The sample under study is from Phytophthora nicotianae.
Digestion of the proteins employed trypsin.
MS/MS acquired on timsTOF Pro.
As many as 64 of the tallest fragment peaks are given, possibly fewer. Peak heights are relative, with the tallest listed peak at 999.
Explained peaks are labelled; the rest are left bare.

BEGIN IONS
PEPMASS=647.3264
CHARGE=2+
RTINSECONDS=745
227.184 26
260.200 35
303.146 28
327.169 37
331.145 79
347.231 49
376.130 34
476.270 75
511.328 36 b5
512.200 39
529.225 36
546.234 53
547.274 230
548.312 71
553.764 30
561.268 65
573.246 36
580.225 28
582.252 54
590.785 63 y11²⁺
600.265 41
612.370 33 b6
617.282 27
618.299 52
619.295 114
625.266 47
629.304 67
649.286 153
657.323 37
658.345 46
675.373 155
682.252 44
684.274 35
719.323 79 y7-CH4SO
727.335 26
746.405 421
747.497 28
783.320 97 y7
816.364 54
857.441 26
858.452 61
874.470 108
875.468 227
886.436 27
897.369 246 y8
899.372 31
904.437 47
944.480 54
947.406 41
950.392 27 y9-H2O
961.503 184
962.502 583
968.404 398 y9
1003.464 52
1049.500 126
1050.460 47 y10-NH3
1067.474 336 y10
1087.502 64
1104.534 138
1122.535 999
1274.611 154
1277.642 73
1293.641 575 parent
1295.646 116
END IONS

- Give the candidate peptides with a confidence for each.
  ILVANTGM(ox)DTDK
Reliability: secure
Runners-up: none found
Looks chimeric with: GLC(cam)SQAQAESLK [z=2] - 260.200 [y2], 331.145 [b3], 347.231 [y3], 546.234 [b5], 675.373 [y6], 746.405 [y7], 874.470 [y8], 961.503 [y9]